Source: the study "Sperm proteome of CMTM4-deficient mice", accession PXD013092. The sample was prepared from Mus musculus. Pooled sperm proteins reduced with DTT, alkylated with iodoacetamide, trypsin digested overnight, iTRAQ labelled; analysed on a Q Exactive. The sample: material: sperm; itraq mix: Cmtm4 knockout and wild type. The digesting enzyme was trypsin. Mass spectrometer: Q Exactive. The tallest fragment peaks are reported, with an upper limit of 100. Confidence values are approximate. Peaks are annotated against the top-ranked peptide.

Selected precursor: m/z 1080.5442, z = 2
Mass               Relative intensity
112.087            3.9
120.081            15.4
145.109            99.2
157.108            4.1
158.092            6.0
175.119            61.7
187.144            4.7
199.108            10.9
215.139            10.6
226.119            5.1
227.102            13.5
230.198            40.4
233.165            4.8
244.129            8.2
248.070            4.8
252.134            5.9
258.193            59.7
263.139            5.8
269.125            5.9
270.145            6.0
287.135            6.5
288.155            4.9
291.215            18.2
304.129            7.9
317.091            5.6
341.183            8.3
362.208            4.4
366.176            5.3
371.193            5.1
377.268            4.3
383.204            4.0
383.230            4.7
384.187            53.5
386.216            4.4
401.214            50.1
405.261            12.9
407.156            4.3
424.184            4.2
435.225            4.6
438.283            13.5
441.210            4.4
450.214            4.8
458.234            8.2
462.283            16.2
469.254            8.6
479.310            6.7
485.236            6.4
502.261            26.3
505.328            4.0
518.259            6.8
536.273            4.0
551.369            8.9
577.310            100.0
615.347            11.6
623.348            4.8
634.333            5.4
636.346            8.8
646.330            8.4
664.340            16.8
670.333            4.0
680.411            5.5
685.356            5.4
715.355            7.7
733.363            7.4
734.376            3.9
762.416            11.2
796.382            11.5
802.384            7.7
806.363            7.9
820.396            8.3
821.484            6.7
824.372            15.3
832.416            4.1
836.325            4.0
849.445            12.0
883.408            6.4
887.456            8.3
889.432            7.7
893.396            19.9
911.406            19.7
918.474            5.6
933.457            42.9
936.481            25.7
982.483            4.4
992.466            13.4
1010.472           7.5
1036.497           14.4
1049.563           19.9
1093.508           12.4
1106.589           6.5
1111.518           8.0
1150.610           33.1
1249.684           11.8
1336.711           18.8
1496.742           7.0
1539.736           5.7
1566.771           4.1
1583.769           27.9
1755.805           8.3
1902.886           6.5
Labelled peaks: 175.12 is y1; 401.21 is y3; 502.26 is y4; 615.35 is y5; 762.42 is y6; 849.45 is y7; 936.48 is y8; 1049.56 is y9; 1150.61 is y10; 1249.68 is y11; 1336.71 is y12; 1496.74 is y13; 1583.77 is y14; 1755.81 is y16; 1902.89 is y17; 258.19 is b1; 405.26 is b2; 462.28 is b3; 577.31 is b4; 664.34 is b5; 824.37 is b6; 911.41 is b7; 1010.47 is b8; 1111.52 is b9; 157.11 is y1-H2O; 158.09 is y1-NH3; 287.14 is y2-NH3; 383.20 is y3-H2O; 384.19 is y3-NH3; 485.24 is y4-NH3; 832.42 is y7-NH3; 918.47 is y8-H2O; 646.33 is b5-H2O; 806.36 is b6-H2O; 893.40 is b7-H2O; 992.47 is b8-H2O; 1093.51 is b9-H2O; 230.20 is a1; 377.27 is a2; 636.35 is a5; 796.38 is a6; 883.41 is a7; 982.48 is a8; 187.14 is internal-TL-CO; 199.11 is internal-TP; 215.14 is internal-TL; 227.10 is internal-PE; 248.07 is internal-SC[Carbamidomethyl]; 270.15 is internal-SVT-H2O; 288.16 is internal-SVT; 362.21 is internal-FLT; 407.16 is internal-FGDS; 435.23 is internal-LSSF; 112.09 is imm R-NH3; 120.08 is imm F; 145.11 is whole tag
Proposed sequence: [iTRAQ4plex]-LFGDSC[Carbamidomethyl]SVTLSSFLTPER - 0.99
Modified residues: an iTRAQ 4-plex tag on the N-terminus and carbamidomethylation on C6 | Mass error: +2.2 ppm | Share of listed intensity explained: 75% | Bond coverage: 16 of 17 | From protein: Alpha-mannosidase 2C1 (Man2c1, Q91W89) | Position in protein: 35-52 | Organism: Mus musculus | Neutral mass: 2159.074 Da